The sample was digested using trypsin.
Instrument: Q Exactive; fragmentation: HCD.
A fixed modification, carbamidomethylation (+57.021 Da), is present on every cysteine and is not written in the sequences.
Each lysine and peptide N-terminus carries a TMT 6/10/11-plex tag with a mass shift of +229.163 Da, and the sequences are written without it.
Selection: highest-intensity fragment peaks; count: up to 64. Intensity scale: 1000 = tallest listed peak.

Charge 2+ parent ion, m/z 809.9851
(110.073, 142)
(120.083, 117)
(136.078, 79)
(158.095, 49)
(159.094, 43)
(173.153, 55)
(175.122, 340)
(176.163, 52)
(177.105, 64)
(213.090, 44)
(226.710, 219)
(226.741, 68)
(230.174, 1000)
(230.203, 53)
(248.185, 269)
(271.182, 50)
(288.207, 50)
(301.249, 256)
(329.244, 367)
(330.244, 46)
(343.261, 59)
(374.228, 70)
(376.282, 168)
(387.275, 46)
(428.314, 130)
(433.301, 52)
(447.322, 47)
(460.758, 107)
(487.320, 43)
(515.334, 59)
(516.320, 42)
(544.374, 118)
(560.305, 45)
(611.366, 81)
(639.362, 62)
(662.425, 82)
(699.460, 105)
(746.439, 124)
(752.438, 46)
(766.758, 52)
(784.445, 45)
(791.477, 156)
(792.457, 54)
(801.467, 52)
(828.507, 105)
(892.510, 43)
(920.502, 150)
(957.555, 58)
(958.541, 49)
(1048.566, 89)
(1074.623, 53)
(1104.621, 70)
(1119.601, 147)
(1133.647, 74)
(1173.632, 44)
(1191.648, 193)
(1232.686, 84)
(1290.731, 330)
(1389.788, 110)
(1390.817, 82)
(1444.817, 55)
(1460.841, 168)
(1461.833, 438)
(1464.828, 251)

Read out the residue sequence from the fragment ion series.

Given a precursor m/z of 809.9851 and a charge of 2+, the neutral mass equals 1617.956 Da.

y ions, from the C-terminus, starting at water plus a proton (19.018):
y1 175.122: +156.104 = R
y2 288.207: +113.085 = L/I
y3 387.275: +99.068 = V
y ion 699.460: +312.185 = maybe R + R
y ion 828.507: +129.047 = E
y ion 957.555: +129.048 = E
y ion 1104.621: +147.066 = F
y ion 1191.648: +87.027 = S
y ion 1290.731: +99.083 = V
Step from the last y ion to MH+: 328.23 = V with the terminal +229.16

With a proton (1.007) as the starting point, the b ladder from the N-terminus reads:
b1 329.244: +328.237 = V with the terminal +229.16
b2 428.314: +99.070 = V
b3 515.334: +87.020 = S
b ion 920.502: +405.168 = residues not identified by this step
b ion 1048.566: +128.064 = Q
b ion 1119.601: +71.035 = A
b ion 1232.686: +113.085 = L/I
(MH+ - H2O) less the final b ion: 368.27 = residues not identified by this step

The match is VVSFEEQALVIR (calculated mass 1617.929 Da). Note that the steps do not separate L from I.

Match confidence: 99%
Fragment assignments: Imm-F at 120.083; y1-NH3 at 158.095; y1 at 175.122; tag ion at 230.174; y2-NH3 at 271.182; y2 at 288.207; a1 at 301.249; b1 at 329.244; b1 isotope at 330.244; y3 at 387.275; b2 at 428.314; b3 at 515.334; b4 at 662.425; y6 at 699.460; b5 at 791.477; p-NH3++ at 801.467; y7 at 828.507; a6 at 892.510; b6 at 920.502; y8 at 957.555; b7 at 1048.566; y9 at 1104.621; b8 at 1119.601; y10-H2O at 1173.632; y10 at 1191.648; b9 at 1232.686; y11 at 1290.731; b11 at 1444.817